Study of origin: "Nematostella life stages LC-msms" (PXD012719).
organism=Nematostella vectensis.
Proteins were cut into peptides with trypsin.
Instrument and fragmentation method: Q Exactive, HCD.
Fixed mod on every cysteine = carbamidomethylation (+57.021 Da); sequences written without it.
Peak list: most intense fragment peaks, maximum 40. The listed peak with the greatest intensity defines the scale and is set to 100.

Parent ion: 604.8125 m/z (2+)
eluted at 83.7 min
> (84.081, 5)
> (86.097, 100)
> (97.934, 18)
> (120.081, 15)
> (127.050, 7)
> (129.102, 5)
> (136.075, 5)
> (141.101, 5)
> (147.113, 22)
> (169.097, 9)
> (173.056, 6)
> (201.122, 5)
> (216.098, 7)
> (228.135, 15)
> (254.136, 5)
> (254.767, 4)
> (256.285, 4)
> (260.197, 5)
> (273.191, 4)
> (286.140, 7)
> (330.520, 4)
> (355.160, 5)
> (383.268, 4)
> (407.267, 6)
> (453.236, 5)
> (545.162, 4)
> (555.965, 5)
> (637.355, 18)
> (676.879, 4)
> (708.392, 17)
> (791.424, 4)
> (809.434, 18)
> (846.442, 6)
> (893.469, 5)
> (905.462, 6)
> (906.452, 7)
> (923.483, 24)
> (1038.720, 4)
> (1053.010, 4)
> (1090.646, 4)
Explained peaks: 84.08 = imm(K-NH3); 86.10 = imm(L/I); 120.08 = imm(F); 129.10 = y1-H2O; 147.11 = y1; 173.06 = b2; 216.10 = int(NT); 228.14 = int(LN); 260.20 = y2; 286.14 = b3; 407.27 = y3; 453.24 = y8-H2O^2; 637.36 = y5; 708.39 = y6; 791.42 = y7-H2O; 809.43 = y7; 906.45 = y8-NH3; 923.48 = y8
Proposed peptides:
  GDLNTATEFLK (confidence 0.99)
Modifications: none | Matched intensity: 70% | Bonds covered: 8 of 10 | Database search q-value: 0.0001 | Neutral mass: 1207.610 Da